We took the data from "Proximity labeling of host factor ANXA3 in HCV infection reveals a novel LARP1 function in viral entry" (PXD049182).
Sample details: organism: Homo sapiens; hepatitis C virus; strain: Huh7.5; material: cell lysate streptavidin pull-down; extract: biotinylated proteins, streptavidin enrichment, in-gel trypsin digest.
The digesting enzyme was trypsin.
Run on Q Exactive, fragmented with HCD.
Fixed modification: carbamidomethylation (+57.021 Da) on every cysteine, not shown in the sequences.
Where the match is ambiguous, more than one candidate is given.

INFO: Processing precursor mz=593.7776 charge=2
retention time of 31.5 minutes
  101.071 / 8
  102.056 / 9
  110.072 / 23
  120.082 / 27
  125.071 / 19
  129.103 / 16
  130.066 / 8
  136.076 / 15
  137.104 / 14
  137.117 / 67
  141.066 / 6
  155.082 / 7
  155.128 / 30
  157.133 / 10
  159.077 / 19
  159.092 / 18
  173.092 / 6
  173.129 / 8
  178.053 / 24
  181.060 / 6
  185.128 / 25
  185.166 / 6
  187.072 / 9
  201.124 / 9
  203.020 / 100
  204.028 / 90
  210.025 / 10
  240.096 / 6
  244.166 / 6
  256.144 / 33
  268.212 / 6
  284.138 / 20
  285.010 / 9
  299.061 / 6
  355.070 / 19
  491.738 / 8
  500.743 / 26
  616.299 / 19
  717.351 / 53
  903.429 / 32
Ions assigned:
155.128 → y1
616.299 → y6
717.351 → y7
903.429 → y8
500.743 → y9(2+)
187.072 → b2
137.117 → y1-H2O
491.738 → y9-H2O(2+)
159.077 → a2
102.056 → Imm-E
159.092 → Imm-W
Peptide matches:
1. DAPWTASSSEK[+8.0142] (confident)
PTMs: a heavy SILAC label on K11
Chemical formula: C44[13C]6H75N11[15N]2O20
Precursor mass error: +1.1 ppm
Intensity explained: 35%
Backbone bonds with an ion: 5 of 10
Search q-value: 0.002
Protein match: Vigilin (HDLBP, Q00341)
Residues the ladder does not order: D1-A2, A6-E10